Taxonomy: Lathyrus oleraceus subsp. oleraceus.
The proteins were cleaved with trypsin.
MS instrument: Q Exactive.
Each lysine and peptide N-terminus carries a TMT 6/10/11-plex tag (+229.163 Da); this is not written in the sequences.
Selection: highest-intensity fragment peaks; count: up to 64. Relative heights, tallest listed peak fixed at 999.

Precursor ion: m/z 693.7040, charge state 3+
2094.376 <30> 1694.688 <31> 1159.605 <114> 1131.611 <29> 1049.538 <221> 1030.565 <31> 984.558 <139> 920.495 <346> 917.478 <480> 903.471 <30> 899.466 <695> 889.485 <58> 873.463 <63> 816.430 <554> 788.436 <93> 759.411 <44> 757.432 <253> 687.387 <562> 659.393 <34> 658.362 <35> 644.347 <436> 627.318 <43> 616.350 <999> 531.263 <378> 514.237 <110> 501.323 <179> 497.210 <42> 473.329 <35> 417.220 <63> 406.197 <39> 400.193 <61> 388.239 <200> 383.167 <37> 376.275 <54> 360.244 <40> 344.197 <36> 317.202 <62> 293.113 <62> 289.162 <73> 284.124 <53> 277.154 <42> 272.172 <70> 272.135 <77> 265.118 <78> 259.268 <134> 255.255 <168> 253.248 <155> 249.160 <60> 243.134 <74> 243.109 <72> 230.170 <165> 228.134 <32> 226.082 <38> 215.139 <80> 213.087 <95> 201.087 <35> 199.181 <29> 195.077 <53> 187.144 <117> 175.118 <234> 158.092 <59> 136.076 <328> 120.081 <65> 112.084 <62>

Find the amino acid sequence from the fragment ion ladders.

Taking the precursor at m/z 693.7040 with its charge of 3+, we get a neutral mass of 2078.090 Da.

Reading from the C-terminal end, the y series starts at water plus a proton (19.018):
y1 175.118: +156.100 = R
y2 289.162: +114.044 = N
y3 417.220: +128.058 = Q
y4 531.263: +114.043 = N
y5 644.347: +113.084 = L/I
y6 757.432: +113.085 = L/I
y7 920.495: +163.063 = Y
y8 1049.538: +129.043 = E
Taking the last y ion from MH+ leaves 1029.56 = a stretch of undetermined residues

From a start of one proton (1.007), the b ions read from the N-terminal end:
b1 317.202: +316.195 = S with the terminal +229.16
b2 388.239: +71.037 = A
b3 501.323: +113.084 = L/I
b4 616.350: +115.027 = D
b5 687.387: +71.037 = A
b6 816.430: +129.043 = E
b7 917.478: +101.048 = T
b8 1030.565: +113.087 = L/I
b9 1159.605: +129.040 = E

Result: SALDAETLEYLINQNR, 2078.085 Da (calculated). Note that the steps do not separate L from I.

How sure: confident, 99%
Fragment annotation: 136.076 = imm. Y, 158.092 = y1-NH3, 175.118 = y1, 187.144 = internal TL-CO, 201.087 = internal AE, 215.139 = internal TL, 228.134 = internal IN, 230.170 = tag ion, 243.109 = internal NQ, 243.134 = internal LE, 249.160 = internal YL-CO, 265.118 = internal EY-CO, 272.135 = y2-NH3, 277.154 = internal YL, 289.162 = y2, 293.113 = internal EY, 317.202 = b1, 360.244 = a2, 388.239 = b2, 400.193 = y3-NH3, 406.197 = internal LEY, 417.220 = y3, 473.329 = a3, 501.323 = b3, 514.237 = y4-NH3, 531.263 = y4, 616.350 = b4, 627.318 = y5-NH3, 644.347 = y5, 659.393 = a5, 687.387 = b5, 757.432 = y6, 788.436 = a6, 816.430 = b6, 889.485 = a7, 899.466 = b7-H2O, 903.471 = y7-NH3, 917.478 = b7, 920.495 = y7, 1030.565 = b8, 1049.538 = y8, 1131.611 = a9, 1159.605 = b9